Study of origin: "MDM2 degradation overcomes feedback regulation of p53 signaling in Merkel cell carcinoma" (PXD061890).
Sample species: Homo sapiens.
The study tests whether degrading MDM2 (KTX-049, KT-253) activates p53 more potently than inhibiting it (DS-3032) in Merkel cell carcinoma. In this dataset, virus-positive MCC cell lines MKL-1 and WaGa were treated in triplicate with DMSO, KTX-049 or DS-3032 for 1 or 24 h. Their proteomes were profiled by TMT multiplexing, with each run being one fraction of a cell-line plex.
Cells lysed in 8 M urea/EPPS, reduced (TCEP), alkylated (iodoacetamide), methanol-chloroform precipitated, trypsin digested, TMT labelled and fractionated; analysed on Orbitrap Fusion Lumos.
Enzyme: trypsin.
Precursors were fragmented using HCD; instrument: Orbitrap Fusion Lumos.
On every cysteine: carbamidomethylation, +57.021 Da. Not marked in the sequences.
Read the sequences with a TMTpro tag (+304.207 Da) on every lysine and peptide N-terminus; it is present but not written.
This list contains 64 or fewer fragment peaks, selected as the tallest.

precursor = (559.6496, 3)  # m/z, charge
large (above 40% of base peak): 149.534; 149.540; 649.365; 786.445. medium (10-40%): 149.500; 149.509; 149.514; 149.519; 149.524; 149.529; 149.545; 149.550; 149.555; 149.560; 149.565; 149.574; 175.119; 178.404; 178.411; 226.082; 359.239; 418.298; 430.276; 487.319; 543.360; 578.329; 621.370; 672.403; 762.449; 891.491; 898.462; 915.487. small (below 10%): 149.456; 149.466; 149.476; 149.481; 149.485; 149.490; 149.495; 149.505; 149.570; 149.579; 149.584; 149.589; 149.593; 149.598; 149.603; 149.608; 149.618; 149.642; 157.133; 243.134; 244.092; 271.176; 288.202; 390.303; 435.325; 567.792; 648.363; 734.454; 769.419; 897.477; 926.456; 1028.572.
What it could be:
1. ICALENELAALR | very high
Mods: only the fixed ones
Molecular formula: C66[13C]7H126N18[15N]2O22S
Precursor mass error: +1.1 ppm
Matched intensity: 44%
Backbone bonds with an ion: 11 of 11
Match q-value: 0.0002
From protein: Mitochondrial fission regulator 1 (MTFR1, Q15390)
Location: 144-155
Species: Homo sapiens
Measured neutral mass: 1675.927 Da
Peak labels: 175.119 = y_1, 226.082 = int. EN-H2O, 243.134 = int. LE, 244.092 = int. EN, 271.176 = y_2-NH3, 288.202 = y_2, 359.239 = y_3, 390.303 = a_1, 418.298 = b_1, 430.276 = y_4, 543.360 = y_5, 578.329 = b_2, 621.370 = a_3, 649.365 = b_3, 672.403 = y_6, 734.454 = a_4, 762.449 = b_4, 769.419 = y_7-NH3, 786.445 = y_7, 891.491 = b_5, 897.477 = y_8-H2O, 898.462 = y_8-NH3, 915.487 = y_8, 1028.572 = y_9